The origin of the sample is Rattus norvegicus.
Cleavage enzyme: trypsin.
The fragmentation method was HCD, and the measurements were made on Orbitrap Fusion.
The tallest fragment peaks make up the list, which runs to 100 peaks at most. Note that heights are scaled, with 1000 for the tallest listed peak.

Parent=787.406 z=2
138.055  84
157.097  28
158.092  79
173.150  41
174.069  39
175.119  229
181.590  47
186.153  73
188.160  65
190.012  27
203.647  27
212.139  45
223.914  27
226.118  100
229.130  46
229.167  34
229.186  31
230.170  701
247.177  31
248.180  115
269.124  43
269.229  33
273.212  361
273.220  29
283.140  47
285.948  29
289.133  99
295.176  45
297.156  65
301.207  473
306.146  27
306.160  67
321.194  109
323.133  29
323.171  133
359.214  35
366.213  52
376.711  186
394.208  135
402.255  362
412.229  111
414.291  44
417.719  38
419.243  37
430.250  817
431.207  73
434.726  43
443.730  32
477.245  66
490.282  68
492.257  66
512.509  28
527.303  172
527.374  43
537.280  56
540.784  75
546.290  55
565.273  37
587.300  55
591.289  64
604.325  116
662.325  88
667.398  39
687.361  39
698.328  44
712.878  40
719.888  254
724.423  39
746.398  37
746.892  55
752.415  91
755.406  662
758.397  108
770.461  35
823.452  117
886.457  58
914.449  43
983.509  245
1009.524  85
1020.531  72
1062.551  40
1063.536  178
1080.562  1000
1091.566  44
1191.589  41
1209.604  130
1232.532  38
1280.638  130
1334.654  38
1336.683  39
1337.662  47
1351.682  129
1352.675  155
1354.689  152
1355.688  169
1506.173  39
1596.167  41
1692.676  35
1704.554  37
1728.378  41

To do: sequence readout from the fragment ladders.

The uncharged mass of the precursor at m/z 787.406 (2+) is 1572.797 Da.

Here is the y series, read from the C-terminus and starting from water plus a proton (19.018):
y1 175.119: +156.101 = R
y2 306.160: +131.041 = M
y3 419.243: +113.083 = L/I
y4 490.282: +71.039 = A
y5 604.325: +114.043 = N
Mass difference, last y ion to MH+: 969.48 = unidentified residues

Reading the b ions from the N-terminus, with a proton (1.007) as the start:
b1 301.207: +300.200 = A with the terminal +229.16
b2 430.250: +129.043 = E
b3 527.303: +97.053 = P
b5 752.415: +225.112 = a gap, perhaps P + Q
b6 823.452: +71.037 = A

b 823.452 plus y 604.325 differs from the neutral mass plus two protons by 147.03 = M(+15.99)

That gives [TMT6plex]-AEP<gap 225.112>AM[Oxidation]NALMR; these steps do not settle the rest. Mass does not tell L from I, so L stands for either.

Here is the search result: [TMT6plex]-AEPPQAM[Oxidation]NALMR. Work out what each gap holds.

- PQ: calculated 225.111, observed 225.112
The peptide's calculated mass is 1572.796 Da.

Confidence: confident
Assignments:
y1-NH3: 158.092
y1: 175.119
tag ion: 230.170
a1: 273.212
y2-NH3: 289.133
int. PQA: 297.156
b1: 301.207
y2: 306.160
int. PPQ: 323.171
int. PPQA: 394.208
a2: 402.255
y3: 419.243
b2: 430.250
y4: 490.282
b3: 527.303
y5-NH3: 587.300
y5: 604.325
y6-CH4SO: 687.361
a5: 724.423
b5: 752.415
precursor-CH4SO++: 755.406
y7-CH4SO: 758.397
b6: 823.452
y8-CH4SO: 886.457
y9-CH4SO: 983.509
b8-CH4SO: 1020.531
y10-CH4SO: 1080.562
b9-CH4SO: 1091.566
y11-CH4SO: 1209.604